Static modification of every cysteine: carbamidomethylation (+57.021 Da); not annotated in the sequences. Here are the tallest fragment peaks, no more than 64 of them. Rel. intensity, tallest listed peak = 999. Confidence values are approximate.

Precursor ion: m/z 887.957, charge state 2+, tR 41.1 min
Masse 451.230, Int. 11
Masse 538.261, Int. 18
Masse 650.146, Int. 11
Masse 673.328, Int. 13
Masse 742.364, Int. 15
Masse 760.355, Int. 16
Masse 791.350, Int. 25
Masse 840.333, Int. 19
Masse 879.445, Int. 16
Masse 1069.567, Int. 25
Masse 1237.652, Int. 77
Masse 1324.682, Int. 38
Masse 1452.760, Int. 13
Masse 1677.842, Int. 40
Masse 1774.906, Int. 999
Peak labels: 673.33 -> y6 | 760.36 -> y7 | 1069.57 -> y10 | 1237.65 -> y12 | 1324.68 -> y13 | 1452.76 -> y14 | 1677.84 -> y16 | 451.23 -> b4 | 538.26 -> b5 | 879.45 -> precursor-NH3++ | 1774.91 -> precursor
Rank 1: PPQQSPAPVLSPGSQER (0.90)
Elemental formula: C76H123N23O26 | Calculated mass: 1773.9010 Da | Share of listed intensity explained: 95% | Stretches of unproven order: P2-Q3, P6-A7, P8-L10, P12-R17

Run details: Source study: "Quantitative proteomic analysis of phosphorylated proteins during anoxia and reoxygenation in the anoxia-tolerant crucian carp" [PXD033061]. Organism of origin: Carassius carassius. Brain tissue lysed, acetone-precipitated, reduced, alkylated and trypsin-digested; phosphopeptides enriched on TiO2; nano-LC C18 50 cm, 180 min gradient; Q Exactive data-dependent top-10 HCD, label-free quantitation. Sample conditions: material: brain; extract: phosphopeptides (TiO2 enrichment). Digestion was done with trypsin. Run on Q Exactive.